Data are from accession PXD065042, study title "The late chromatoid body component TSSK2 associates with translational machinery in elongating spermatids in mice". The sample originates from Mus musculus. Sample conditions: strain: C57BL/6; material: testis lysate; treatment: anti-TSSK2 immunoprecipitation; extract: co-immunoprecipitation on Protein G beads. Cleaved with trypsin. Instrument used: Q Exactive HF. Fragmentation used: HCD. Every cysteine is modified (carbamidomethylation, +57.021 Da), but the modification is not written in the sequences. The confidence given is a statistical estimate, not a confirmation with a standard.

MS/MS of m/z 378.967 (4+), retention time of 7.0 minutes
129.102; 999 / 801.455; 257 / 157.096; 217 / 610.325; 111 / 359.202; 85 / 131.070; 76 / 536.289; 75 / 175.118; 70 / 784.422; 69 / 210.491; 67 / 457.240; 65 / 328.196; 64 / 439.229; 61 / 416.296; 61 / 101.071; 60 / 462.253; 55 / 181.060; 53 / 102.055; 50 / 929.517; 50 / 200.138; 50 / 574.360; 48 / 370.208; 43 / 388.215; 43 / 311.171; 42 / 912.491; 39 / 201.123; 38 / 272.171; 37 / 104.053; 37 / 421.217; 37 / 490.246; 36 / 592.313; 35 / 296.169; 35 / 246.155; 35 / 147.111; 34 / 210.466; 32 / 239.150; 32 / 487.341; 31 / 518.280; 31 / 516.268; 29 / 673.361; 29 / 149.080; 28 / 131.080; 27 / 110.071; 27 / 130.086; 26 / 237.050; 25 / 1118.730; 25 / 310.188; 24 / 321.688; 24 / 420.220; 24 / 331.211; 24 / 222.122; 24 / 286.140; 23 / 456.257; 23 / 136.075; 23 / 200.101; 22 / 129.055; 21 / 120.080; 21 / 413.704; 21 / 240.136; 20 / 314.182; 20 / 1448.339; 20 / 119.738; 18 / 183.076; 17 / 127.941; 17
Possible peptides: {"VGVEAKQP(ox)NSAIRK": "moderate"}
Observed mass: 1511.839 Da
Labelled peaks:
101.071	imm(Q)
102.055	imm(E)
129.102	a2+
130.086	y1-NH3+
147.111	y1+
157.096	b2+
200.138	y3-NH3++
286.140	internal-GVE
328.196	internal-AKQ
370.208	internal-KQP(ox)
416.296	y3+
456.257	b13+++
457.240	internal-EAKQ
487.341	y4+
574.360	y5+
784.422	y7-NH3+
801.455	y7+
912.491	y8-NH3+
929.517	y8+